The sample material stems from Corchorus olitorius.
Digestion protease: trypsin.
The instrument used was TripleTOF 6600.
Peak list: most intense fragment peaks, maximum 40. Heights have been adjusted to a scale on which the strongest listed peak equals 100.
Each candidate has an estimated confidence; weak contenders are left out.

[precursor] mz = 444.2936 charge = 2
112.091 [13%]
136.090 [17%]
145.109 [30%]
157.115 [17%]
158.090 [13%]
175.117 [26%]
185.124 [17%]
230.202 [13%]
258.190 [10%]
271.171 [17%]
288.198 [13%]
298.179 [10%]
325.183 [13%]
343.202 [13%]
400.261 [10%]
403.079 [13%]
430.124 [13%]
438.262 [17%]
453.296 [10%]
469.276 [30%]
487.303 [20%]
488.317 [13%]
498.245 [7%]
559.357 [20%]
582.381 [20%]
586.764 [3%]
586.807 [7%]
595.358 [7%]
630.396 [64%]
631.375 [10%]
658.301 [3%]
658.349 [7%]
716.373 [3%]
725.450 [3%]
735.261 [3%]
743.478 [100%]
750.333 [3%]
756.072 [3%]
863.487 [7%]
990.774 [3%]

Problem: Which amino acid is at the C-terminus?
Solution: Arginine, symbol R.

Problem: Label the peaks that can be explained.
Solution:
ion	m/z
y1	175.12
y2	288.20
y4	488.32
y5	559.36
y6	630.40
b1	258.19
b3	400.26
b4	487.30
y1-17	158.09
y2-17	271.17
b4-18	469.28
b5-18	582.38
a1	230.20
intact tag	145.11

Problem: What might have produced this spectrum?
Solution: (+144.10)-IAASILR - confident

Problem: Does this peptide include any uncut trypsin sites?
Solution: The peptide contains none.